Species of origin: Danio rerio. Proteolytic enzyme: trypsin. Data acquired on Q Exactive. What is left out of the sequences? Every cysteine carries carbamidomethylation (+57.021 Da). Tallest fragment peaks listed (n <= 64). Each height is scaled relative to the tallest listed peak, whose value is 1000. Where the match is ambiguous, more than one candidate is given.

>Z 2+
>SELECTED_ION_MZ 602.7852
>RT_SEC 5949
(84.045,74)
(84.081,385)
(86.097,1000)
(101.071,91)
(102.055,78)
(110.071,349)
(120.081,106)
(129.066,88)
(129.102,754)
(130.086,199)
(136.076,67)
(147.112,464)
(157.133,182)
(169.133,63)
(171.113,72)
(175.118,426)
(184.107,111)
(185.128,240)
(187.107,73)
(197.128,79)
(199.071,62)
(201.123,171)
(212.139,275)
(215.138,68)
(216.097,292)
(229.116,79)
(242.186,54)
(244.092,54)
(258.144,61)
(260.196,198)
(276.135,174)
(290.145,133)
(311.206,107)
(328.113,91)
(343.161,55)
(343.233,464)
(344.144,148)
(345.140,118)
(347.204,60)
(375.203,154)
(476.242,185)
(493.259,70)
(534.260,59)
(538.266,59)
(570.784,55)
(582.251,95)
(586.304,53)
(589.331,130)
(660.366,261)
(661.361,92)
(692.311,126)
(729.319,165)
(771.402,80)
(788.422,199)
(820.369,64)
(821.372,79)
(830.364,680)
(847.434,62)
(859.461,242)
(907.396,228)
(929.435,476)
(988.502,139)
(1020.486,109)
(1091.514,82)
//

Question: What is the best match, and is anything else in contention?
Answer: M[+15.9949]KVTFYEDR, very strong

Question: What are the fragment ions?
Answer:
- immonium E-H2O, 84.05
- immonium K-NH3, 84.08
- immonium E, 102.06
- immonium F, 120.08
- immonium Y, 136.08
- y1+, 175.12
- b2-CH4SO+, 212.14
- b2+, 276.14
- y2+, 290.15
- b3-CH4SO+, 311.21
- b3+, 375.20
- p-CH4SO++, 570.78
- y4+, 582.25
- y5+, 729.32
- y6+, 830.36
- y7+, 929.44
Probable co-eluting peptide: TNEAQAIETAR, charge 2, m/z 602.30; its peaks: b2+ 216.10, b3+ 345.14, y3+ 347.20, y4+ 476.24, y5+ 589.33, y6+ 660.37, y7+ 788.42, y8+ 859.46, y9+ 988.50